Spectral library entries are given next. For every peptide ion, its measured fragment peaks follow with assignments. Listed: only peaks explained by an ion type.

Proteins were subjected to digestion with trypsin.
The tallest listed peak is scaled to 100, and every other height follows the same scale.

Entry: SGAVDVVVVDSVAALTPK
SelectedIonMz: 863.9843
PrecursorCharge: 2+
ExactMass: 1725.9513
mz_array: [129.102, 143.118, 145.061, 147.113, 171.113, 171.149, 199.144, 215.103, 216.098, 228.134, 244.166, 286.140, 287.171, 314.171, 315.166, 343.162, 345.213, 412.182, 413.238, 430.193, 458.297, 501.266, 511.251, 529.262, 529.331, 600.378, 610.316, 628.329, 727.398, 786.473, 901.498, 1000.568, 1099.636, 1198.705, 1297.772, 1412.802]
intensity_array: [21, 10, 13, 14, 10, 13, 16, 13, 77, 11, 33, 10, 25, 25, 35, 12, 39, 48, 13, 75, 9, 19, 30, 63, 15, 16, 13, 37, 15, 17, 40, 68, 100, 81, 12, 26]
assignment: ["y_1-H2O", "internal-AV-CO", "b_2", "y_1", "internal-AV", "internal-VV-CO", "internal-VV", "internal-VD", "b_3", "internal-GAV", "y_2", "internal-AVD", "a_4", "internal-VDV", "b_4", "internal-GAVD", "y_3", "b_5-H2O", "internal-VDVV", "b_5", "y_4", "a_6", "b_6-H2O", "b_6", "y_5", "y_6", "b_7-H2O", "b_7", "b_8", "y_8", "y_9", "y_10", "y_11", "y_12", "y_13", "y_14"]
Match confidence: secure

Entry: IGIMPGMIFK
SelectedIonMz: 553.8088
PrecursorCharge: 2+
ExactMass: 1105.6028
mz_array: [104.053, 120.081, 129.102, 130.086, 143.118, 147.113, 155.081, 171.113, 217.137, 245.131, 284.197, 286.122, 294.181, 302.153, 346.693, 399.206, 407.265, 417.162, 538.306, 546.274, 595.328, 692.379, 700.350, 823.419, 936.505, 993.525]
intensity_array: [6, 22, 10, 7, 8, 12, 7, 17, 14, 4, 32, 32, 14, 6, 10, 22, 10, 6, 4, 13, 7, 100, 3, 32, 4, 24]
assignment: ["imm(M)", "imm(F)", "y_1-H2O", "y_1-NH3", "a_2", "y_1", "internal-PG", "b_2", "internal-IM-CO", "internal-IM", "b_3", "internal-MPG", "y_2", "internal-GIM", "y_6²⁺", "internal-GIMP", "y_3", "internal-MPGM", "y_4", "internal-PGMIF", "y_5", "y_6", "b_7", "y_7", "y_8", "y_9"]
Match confidence: secure

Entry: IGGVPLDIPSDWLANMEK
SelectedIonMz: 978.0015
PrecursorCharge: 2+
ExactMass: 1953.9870
mz_array: [129.102, 147.112, 159.091, 171.112, 214.118, 228.134, 299.207, 326.170, 327.201, 396.260, 424.253, 439.253, 595.776, 624.369, 634.355, 652.367, 737.454, 765.450, 814.899, 1093.492, 1172.535, 1173.535, 1190.547, 1303.631, 1418.657, 1628.795]
intensity_array: [18, 3, 6, 10, 5, 47, 57, 95, 13, 4, 4, 33, 5, 4, 4, 8, 6, 4, 13, 5, 4, 4, 100, 12, 11, 21]
assignment: ["y_1-H2O", "y_1", "imm(W)", "b_2", "internal-GGV", "b_3", "a_4", "internal-PLD", "b_4", "a_5", "b_5", "internal-PLDI", "y_10²⁺", "a_7", "b_7-H2O", "b_7", "a_8", "b_8", "y_14²⁺", "y_9", "y_10-H2O", "y_10-H2O iso1", "y_10", "y_11", "y_12", "y_14"]
Match confidence: secure

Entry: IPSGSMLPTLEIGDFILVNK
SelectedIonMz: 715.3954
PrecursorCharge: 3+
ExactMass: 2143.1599
mz_array: [102.055, 120.081, 129.102, 130.086, 143.118, 147.112, 171.113, 181.097, 183.149, 187.144, 197.128, 199.107, 199.180, 215.139, 227.175, 243.133, 261.156, 286.139, 320.123, 360.224, 376.185, 433.207, 441.234, 460.184, 473.308, 545.275, 554.317, 555.259, 573.269, 586.392, 658.358, 668.338, 686.353, 733.460, 848.491, 866.438, 884.453, 905.508, 997.535, 1018.593, 1126.580, 1147.631]
intensity_array: [21, 100, 35, 20, 12, 29, 18, 12, 14, 14, 10, 11, 14, 31, 18, 25, 64, 12, 16, 35, 10, 20, 18, 10, 43, 14, 10, 14, 58, 16, 20, 10, 77, 18, 19, 48, 50, 89, 21, 31, 42, 15]
assignment: ["imm(E)", "imm(F)", "y_1-H2O", "y_1-NH3", "internal-IG-CO", "y_1", "internal-IG", "internal-PT-H2O", "a_2", "internal-TL-CO", "internal-TL-H2O", "internal-PT", "internal-IL-CO", "internal-TL", "internal-IL", "internal-LE", "y_2", "internal-IGD", "internal-GDF", "y_3", "internal-DFI", "internal-IGDF", "internal-PTLE", "internal-PSGSM", "y_4", "a_6", "internal-PTLEI", "b_6-H2O", "b_6", "y_5", "a_7", "b_7-H2O", "b_7", "y_6", "y_7", "b_9-H2O", "b_9", "y_8", "b_10", "y_9", "b_11", "y_10"]
Match confidence: probable